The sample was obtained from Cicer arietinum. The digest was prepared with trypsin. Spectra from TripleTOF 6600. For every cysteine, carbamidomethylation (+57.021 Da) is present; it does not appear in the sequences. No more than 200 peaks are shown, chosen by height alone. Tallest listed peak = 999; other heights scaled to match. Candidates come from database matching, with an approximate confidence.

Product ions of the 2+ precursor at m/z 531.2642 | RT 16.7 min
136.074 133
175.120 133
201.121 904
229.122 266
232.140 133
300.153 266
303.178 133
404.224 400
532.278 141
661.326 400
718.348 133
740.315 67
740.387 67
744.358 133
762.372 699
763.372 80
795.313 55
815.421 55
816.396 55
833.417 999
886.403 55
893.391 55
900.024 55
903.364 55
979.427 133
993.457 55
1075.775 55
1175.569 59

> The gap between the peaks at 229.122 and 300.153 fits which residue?
Observed 71.031, residue mass 71.037, matched to alanine (A).

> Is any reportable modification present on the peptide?
None.

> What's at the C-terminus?
Arginine [R].

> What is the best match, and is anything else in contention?
DLATEQTAGR (almost certain, 99%)

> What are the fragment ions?
175.120 [y1], 201.121 [a2], 229.122 [b2], 232.140 [y2], 300.153 [b3], 303.178 [y3], 404.224 [y4], 661.326 [y6], 744.358 [y7-H2O], 762.372 [y7], 763.372 [y7 iso1], 816.396 [y8-NH3], 833.417 [y8]